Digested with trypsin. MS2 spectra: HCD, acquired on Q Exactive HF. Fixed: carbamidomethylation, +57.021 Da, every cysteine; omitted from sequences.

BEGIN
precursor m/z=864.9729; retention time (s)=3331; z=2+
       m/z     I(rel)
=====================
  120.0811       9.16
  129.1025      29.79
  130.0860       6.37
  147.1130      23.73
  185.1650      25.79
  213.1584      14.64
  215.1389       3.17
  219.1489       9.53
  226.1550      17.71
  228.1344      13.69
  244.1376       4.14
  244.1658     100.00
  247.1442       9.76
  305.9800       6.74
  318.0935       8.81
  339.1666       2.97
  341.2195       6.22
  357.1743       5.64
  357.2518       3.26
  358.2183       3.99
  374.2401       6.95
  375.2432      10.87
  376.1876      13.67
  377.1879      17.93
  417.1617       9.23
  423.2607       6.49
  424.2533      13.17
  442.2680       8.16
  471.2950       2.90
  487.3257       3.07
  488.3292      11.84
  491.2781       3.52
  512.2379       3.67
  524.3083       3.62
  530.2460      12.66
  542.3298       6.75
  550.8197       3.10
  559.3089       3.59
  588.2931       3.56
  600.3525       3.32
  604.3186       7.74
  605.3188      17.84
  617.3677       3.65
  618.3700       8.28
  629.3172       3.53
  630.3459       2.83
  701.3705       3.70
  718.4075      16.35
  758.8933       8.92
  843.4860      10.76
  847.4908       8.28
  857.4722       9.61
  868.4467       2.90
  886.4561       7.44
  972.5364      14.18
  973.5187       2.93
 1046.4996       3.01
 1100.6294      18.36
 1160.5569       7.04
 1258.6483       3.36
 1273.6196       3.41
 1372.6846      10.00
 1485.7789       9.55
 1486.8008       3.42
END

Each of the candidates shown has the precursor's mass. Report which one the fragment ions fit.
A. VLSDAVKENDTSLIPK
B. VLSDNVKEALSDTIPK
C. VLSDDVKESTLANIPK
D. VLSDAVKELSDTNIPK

C, which is VLSDDVKESTLANIPK.

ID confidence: confident
Marked peaks: y1 at 147.1130 | y2 at 244.1658 | y3 at 357.2518 | y4 at 471.2950 | y5 at 542.3298 | y8 at 843.4860 | y9 at 972.5364 | y10 at 1100.6294 | y10^2+ at 550.8197 | y11^2+ at 600.3525 | y14^2+ at 758.8933 | b2 at 213.1584 | b5 at 530.2460 | b6 at 629.3172 | b8 at 886.4561 | b12 at 1258.6483 | b13 at 1372.6846 | b14 at 1485.7789 | y1-18 at 129.1025 | y1-17 at 130.0860 | y2-18 at 226.1550 | b5-18 at 512.2379 | b8-18 at 868.4467 | a2 at 185.1650 | int. TL at 215.1389 | int. NI at 228.1344 | int. SDD at 318.0935 | int. SDDV at 417.1617